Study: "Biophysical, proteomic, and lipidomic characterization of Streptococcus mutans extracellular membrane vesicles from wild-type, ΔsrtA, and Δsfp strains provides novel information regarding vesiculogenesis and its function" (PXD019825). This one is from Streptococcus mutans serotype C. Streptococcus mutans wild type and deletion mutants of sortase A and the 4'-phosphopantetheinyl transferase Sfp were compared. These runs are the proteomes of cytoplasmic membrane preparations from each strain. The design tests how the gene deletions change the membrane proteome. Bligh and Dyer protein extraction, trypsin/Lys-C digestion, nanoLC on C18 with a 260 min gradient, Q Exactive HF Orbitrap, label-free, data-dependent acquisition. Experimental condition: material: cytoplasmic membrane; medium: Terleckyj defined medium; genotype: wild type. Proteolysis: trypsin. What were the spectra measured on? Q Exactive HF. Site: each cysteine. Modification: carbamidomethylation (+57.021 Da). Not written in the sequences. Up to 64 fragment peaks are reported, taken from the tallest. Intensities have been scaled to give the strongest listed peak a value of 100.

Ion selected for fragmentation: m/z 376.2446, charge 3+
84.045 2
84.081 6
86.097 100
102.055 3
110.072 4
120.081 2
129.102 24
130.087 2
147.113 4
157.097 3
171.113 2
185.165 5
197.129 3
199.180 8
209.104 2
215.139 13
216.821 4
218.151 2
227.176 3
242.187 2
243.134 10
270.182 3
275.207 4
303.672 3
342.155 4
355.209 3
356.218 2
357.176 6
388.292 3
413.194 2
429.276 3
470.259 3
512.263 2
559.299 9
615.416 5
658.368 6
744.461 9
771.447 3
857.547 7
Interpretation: IGVIENLLKK [very strong]
Modifications: none
Theoretical neutral mass: 1125.7121 Da
Precursor error: -0.2 ppm
Share of listed intensity explained: 76%
Cleavages seen: 7 of 9
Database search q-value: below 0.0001
Protein: Phosphoglycerate kinase (pgk, Q8DVV2)
Location: 209-218
Taxon: Streptococcus mutans
Neutral mass: 1125.712 Da
Peak annotations: 147.113 (y1); 275.207 (y2); 388.292 (y3); 615.416 (y5); 744.461 (y6); 857.547 (y7); 429.276 (y7^2); 171.113 (b2); 270.182 (b3); 129.102 (y1-H2O); 130.087 (y1-NH3); 242.187 (a3); 157.097 (internal GV); 215.139 (internal IE-CO); 243.134 (internal IE); 357.176 (internal IEN); 470.259 (internal IENL); 84.045 (immonium E-H2O); 84.081 (immonium K-NH3); 86.097 (immonium L/I); 102.055 (immonium E)
Probable co-eluting peptide: ILELVGFHAK (3+, m/z 376.23): 218.151 (y2); 227.176 (b2); 355.209 (y3); 356.218 (b3); 559.299 (y5); 658.368 (y6); 771.447 (y7)